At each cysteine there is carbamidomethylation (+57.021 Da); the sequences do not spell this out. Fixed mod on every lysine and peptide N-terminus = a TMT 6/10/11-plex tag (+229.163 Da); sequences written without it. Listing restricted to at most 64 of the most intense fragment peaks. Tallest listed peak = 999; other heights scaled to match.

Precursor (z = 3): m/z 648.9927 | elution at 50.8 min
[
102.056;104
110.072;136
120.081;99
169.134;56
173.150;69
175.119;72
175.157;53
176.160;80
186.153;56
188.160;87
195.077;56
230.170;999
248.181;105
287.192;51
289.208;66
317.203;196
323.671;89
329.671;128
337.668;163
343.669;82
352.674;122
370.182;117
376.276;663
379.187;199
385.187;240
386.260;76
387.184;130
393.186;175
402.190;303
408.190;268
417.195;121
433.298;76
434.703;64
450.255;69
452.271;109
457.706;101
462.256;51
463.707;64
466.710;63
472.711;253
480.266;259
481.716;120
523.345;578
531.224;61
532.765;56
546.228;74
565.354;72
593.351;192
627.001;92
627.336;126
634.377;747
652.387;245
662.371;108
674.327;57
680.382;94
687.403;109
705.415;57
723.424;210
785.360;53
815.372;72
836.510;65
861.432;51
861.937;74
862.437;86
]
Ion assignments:
102.056 immonium E
110.072 immonium H
120.081 immonium F
230.170 whole tag
289.208 a1
317.203 b1
376.276 y1
452.271 a2
462.256 b2-H2O
480.266 b2
523.345 y2
634.377 y3-H2O
652.387 y3
705.415 y4-H2O
723.424 y4
785.360 b11++
836.510 y5
Ranking:
#1 SYHSEEM[Oxidation]IAEFK (confidence 90%)
Modifications: oxidation on M7
Elemental formula: C81[13C]8H135N17[15N]2O27S
Cleavages seen: 7 of 11
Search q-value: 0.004
Order taken from the database: H3-M7

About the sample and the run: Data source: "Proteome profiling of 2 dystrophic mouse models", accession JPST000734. The origin of the sample is Mus musculus. Conditions of this sample: strain: C57BL/6 background; material: tibialis anterior muscle; health: mixed: healthy and Duchenne muscular dystrophy models; time: 16 weeks of age; multiplexed genotypes: wild type, mdx, mdx52 (3 mice each); fraction: IEF fraction 36. Peptides were generated by digestion with trypsin. Measured on Q Exactive (HCD).